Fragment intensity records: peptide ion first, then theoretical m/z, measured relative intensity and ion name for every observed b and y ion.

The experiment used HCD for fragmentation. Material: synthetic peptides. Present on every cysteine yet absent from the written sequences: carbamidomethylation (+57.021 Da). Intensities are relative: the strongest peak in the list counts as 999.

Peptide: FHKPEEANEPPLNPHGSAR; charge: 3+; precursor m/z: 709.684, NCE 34
1174.596; 121 "y11+"
1082.490; 296 "b9+"
1045.554; 946 "y10+"
948.501; 423 "y9+"
738.364; 197 "y7+"
680.342; 136 "y13++"
624.321; 761 "y6+"
523.281; 999 "y10++"
413.230; 155 "b3+"
390.210; 146 "y4+"
285.135; 974 "b2+"
264.138; 122 "y5++"
175.119; 289 "y1+"

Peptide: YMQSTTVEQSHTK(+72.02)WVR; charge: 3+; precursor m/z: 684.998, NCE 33
1442.739; 104 "y11+"
1341.691; 291 "y10+"
1242.623; 999 "y9+"
1113.580; 666 "y8+"
985.521; 921 "y7+"
898.489; 738 "y6+"
879.942; 206 "y14++"
815.913; 704 "y13++"
772.397; 397 "y12++"
761.430; 504 "y5+"
721.873; 621 "y11++"
671.349; 496 "y10++"
660.383; 366 "y4+"
621.815; 339 "y9++"
557.294; 173 "y8++"
460.267; 380 "y3+"
449.748; 141 "y6++"
423.170; 115 "b3+"
295.111; 239 "b2+"
274.187; 155 "y2+"
175.119; 778 "y1+"

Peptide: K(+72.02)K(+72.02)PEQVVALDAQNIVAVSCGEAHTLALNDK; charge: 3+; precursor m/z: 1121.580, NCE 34
1168.596; 221 "y11+"
911.495; 177 "y8+"
854.462; 240 "b6+"
774.436; 222 "y7+"
726.391; 183 "b12++"
560.304; 377 "y5+"
512.787; 230 "b8++"
456.251; 322 "y8++"
427.735; 170 "b6++"
401.239; 999 "b2+"
376.183; 237 "y3+"
262.140; 243 "y2+"
147.113; 399 "y1+"

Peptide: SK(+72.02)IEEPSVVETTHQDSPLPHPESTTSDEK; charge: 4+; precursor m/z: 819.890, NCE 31
1438.657; 17 "y26++"
1437.686; 24 "y13+"
1374.136; 30 "y25++"
1372.684; 20 "b12+"
1340.633; 6 "y12+"
1309.615; 159 "y24++"
1261.088; 2 "y23++"
1227.549; 105 "y11+"
1168.038; 115 "y21++"
1130.496; 3 "y10+"
1118.504; 106 "y20++"
1053.982; 10 "y19++"
1041.546; 5 "b9+"
1003.458; 48 "y18++"
997.135; 15 "y27+++"
993.437; 172 "y9+"
959.440; 72 "y26+++"
952.935; 93 "y17++"
942.478; 17 "b8+"
916.426; 21 "y25+++"
884.405; 58 "y16++"
873.412; 404 "y24+++"
843.409; 60 "b7+"
841.061; 23 "y23+++"
812.050; 11 "y22+++"
779.028; 50 "y21+++"
767.342; 16 "y7+"
762.862; 110 "y14++"
756.377; 14 "b6+"
680.310; 18 "y6+"
670.820; 34 "y12++"
659.325; 45 "b5+"
636.322; 5 "b11++"
635.626; 30 "y17+++"
614.278; 145 "y11++"
565.752; 33 "y10++"
547.253; 2 "y15+++"
530.282; 90 "b4+"
521.277; 9 "b9++"
497.222; 82 "y9++"
422.208; 3 "b7++"
401.239; 238 "b3+"
391.182; 27 "y3+"
330.166; 16 "b5++"
288.155; 999 "b2+"
276.155; 204 "y2+"
201.123; 29 "b3++"
147.113; 196 "y1+"

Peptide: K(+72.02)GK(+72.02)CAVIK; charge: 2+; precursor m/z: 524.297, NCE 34
847.471; 497 "y7+"
458.261; 603 "b3+"
430.302; 187 "y4+"
424.239; 49 "y7++"
359.265; 180 "y3+"
260.197; 712 "y2+"
258.145; 277 "b2+"
147.113; 999 "y1+"

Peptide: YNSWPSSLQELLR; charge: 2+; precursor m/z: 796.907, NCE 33
1429.743; 5 "y12+"
1315.700; 102 "y11+"
1228.668; 53 "y10+"
1042.589; 999 "y9+"
945.536; 83 "y8+"
858.504; 53 "y7+"
771.472; 23 "y6+"
658.388; 35 "y5+"
530.330; 17 "y4+"
521.798; 56 "y9++"
473.272; 7 "y8++"
401.287; 22 "y3+"
365.146; 140 "b3+"
288.203; 15 "y2+"
278.114; 204 "b2+"
175.119; 57 "y1+"

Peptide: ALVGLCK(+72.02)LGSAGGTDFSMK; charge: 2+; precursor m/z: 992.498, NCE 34
1370.662; 207 "y13+"
1170.546; 431 "y12+"
1057.462; 999 "y11+"
1000.440; 232 "y10+"
913.408; 241 "y9+"
842.371; 457 "y8+"
785.350; 110 "y7+"
627.281; 174 "y5+"
512.254; 383 "y4+"
454.302; 145 "b5+"
365.185; 244 "y3+"
341.218; 262 "b4+"
185.128; 310 "b2+"
147.113; 567 "y1+"

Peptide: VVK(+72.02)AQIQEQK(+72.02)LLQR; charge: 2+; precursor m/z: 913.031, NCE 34
1626.917; 168 "y12+"
1426.801; 839 "y11+"
1409.800; 108 "b11+"
1355.764; 566 "y10+"
1227.706; 724 "y9+"
1114.621; 999 "y8+"
1096.600; 88 "b9+"
986.563; 478 "y7+"
968.541; 94 "b8+"
857.520; 279 "y6+"
729.462; 105 "y5+"
598.356; 78 "b5+"
548.803; 31 "b9++"
529.346; 210 "y4+"
470.297; 119 "b4+"
416.262; 266 "y3+"
399.260; 494 "b3+"
303.178; 213 "y2+"
199.144; 134 "b2+"
175.119; 346 "y1+"

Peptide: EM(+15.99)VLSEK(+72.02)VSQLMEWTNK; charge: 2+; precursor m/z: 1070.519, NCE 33
1764.884; 269 "y14+"
1651.800; 515 "y13+"
1435.725; 386 "y11+"
1235.609; 417 "y10+"
1136.541; 778 "y9+"
1049.508; 245 "y8+"
921.450; 199 "y7+"
808.366; 266 "y6+"
677.325; 349 "y5+"
548.283; 471 "y4+"
376.154; 681 "b3+"
362.203; 840 "y3+"
277.085; 999 "b2+"
261.156; 398 "y2+"
147.113; 860 "y1+"

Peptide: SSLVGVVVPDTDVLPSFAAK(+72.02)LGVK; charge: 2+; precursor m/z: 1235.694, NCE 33
1829.005; 114 "y17+"
1729.937; 826 "y16+"
1632.884; 109 "y15+"
1202.714; 262 "y11+"
1089.630; 999 "y10+"
758.477; 125 "y7+"
687.440; 224 "y6+"
642.382; 265 "b7+"
616.403; 210 "y5+"
543.314; 518 "b6+"
444.245; 346 "b5+"
416.287; 89 "y4+"
387.224; 153 "b4+"
303.203; 95 "y3+"
288.155; 196 "b3+"
147.113; 71 "y1+"

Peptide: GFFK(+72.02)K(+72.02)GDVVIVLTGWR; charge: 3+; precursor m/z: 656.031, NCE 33
1214.689; 135 "y11+"
1122.583; 204 "b9+"
1023.515; 405 "b8+"
943.572; 173 "y8+"
924.446; 263 "b7+"
844.504; 484 "y7+"
731.420; 759 "y6+"
632.352; 999 "y5+"
552.282; 147 "b4+"
519.267; 822 "y4+"
418.220; 299 "y3+"
175.119; 619 "y1+"

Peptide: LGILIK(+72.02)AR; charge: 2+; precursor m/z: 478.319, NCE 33
842.546; 547 "y7+"
785.524; 142 "y6+"
672.440; 999 "y5+"
559.356; 836 "y4+"
446.272; 400 "y3+"
397.281; 39 "b4+"
336.724; 21 "y5++"
284.197; 287 "b3+"
280.182; 28 "y4++"
246.156; 101 "y2+"
175.119; 137 "y1+"
171.113; 124 "b2+"

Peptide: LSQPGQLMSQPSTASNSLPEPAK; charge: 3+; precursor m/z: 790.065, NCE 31
1513.749; 16 "y15+"
1513.732; 16 "b15+"
1298.659; 579 "y13+"
1201.606; 148 "y12+"
1114.574; 212 "y11+"
1070.530; 146 "b10+"
1020.507; 82 "y20++"
1013.526; 181 "y10+"
942.489; 372 "y9+"
942.471; 372 "b9+"
855.457; 283 "y8+"
855.439; 283 "b8+"
741.414; 202 "y7+"
724.399; 217 "b7+"
654.382; 235 "y6+"
649.833; 503 "y13++"
611.315; 246 "b6+"
601.307; 5 "y12++"
557.791; 8 "y11++"
541.298; 837 "y5+"
507.267; 23 "y10++"
483.256; 8 "b5+"
471.748; 11 "y9++"
426.235; 64 "b4+"
329.182; 284 "b3+"
315.203; 999 "y3+"
218.150; 141 "y2+"
201.123; 131 "b2+"
147.113; 283 "y1+"